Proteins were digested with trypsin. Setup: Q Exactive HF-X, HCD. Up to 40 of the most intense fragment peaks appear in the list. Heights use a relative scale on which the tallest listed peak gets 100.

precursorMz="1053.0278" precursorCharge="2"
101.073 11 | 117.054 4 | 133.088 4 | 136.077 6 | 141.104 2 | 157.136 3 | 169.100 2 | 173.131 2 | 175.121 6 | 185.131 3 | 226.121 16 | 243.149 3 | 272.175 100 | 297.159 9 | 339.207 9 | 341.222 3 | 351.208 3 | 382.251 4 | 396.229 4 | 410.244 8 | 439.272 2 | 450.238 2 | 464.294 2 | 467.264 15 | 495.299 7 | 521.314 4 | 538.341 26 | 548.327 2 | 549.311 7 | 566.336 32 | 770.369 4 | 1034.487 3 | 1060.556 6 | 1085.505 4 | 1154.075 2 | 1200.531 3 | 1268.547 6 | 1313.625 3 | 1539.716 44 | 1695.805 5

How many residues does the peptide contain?
19 residues.

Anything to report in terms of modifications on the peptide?
The answer is no.

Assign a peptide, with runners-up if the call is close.
#1 APQLGVPEIDSSEFTFDPR (0.99)

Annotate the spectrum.
ion	m/z
y(1)	175.121
y(2)	272.175
y(9)	1085.505
y(10)	1200.531
y(11)	1313.625
y(13)	1539.716
y(15)	1695.805
b(2)	169.100
b(3)	297.159
b(4)	410.244
b(5)	467.264
b(6)	566.336
b(5)-NH3	450.238
b(6)-H2O	548.327
b(6)-NH3	549.311
a(2)	141.104
a(4)	382.251
a(5)	439.272
a(6)	538.341
int. PQ	226.121
int. PQL	339.207
int. PQLG	396.229
int. PQLGV	495.299
imm(Q)	101.073

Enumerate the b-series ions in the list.
b2, b3, b4, b5 and b6.